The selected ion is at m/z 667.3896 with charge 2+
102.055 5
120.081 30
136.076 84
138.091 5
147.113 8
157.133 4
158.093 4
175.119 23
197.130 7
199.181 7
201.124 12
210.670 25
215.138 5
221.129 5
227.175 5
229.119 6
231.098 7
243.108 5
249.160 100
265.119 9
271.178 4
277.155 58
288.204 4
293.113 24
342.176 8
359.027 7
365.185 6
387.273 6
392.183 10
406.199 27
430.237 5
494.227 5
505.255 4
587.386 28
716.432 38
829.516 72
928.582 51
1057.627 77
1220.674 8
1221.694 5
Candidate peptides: {"IYEVLESLVIR": "50%", "IYEVLESLVLR": "50%"}
Precursor neutral mass: 1332.765 Da
Peak labels (top candidate):
E immonium: 102.055
Y immonium: 136.076
y1-NH3+: 158.093
y1+: 175.119
internal SL: 201.124
internal EV: 229.119
a2+: 249.160
internal YE-CO: 265.119
y2-NH3+: 271.178
b2+: 277.155
y2+: 288.204
internal YE: 293.113
y3+: 387.273
internal YEV: 392.183
b3+: 406.199
y5+: 587.386
y6+: 716.432
y7+: 829.516
y8+: 928.582
y9+: 1057.627

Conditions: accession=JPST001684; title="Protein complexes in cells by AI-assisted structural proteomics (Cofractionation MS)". The sample originates from Bacillus subtilis subsp. subtilis str. 168. Experimental condition: strain: 168. Protease used: trypsin. The instrument in this experiment was Q Exactive.